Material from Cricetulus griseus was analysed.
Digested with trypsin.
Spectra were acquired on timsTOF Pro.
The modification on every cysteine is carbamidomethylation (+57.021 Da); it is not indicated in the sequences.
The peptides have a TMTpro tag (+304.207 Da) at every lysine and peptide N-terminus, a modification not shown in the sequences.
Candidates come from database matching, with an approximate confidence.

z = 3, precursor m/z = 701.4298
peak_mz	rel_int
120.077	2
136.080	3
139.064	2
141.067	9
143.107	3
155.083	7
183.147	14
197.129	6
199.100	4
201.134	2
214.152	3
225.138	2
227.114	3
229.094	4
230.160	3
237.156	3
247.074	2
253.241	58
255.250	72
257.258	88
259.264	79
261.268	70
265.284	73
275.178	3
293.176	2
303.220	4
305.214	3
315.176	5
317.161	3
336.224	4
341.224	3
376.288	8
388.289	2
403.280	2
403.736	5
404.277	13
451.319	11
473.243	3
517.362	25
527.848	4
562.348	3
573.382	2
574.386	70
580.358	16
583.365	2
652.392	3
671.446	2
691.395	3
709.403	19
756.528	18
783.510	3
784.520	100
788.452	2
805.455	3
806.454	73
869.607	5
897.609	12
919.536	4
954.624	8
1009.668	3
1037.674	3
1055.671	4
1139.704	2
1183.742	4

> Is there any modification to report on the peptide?
No, none to report.

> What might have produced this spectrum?
VLGPLIGTQIPEEK 0.99

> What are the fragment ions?
mz,ion
305.214,tag ion
376.288,a1
403.736,y4 2+
404.277,b1
451.319,y1
517.362,b2
562.348,y2-H2O
574.386,b3
580.358,y2
671.446,b4
691.395,y3-H2O
709.403,y3
756.528,a5
784.520,b5
788.452,y4-H2O
806.454,y4
869.607,a6
897.609,b6
919.536,y5
954.624,b7
1037.674,b8-H2O
1055.671,b8
1183.742,b9

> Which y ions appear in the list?
y1, y2, y3, y4 and y5.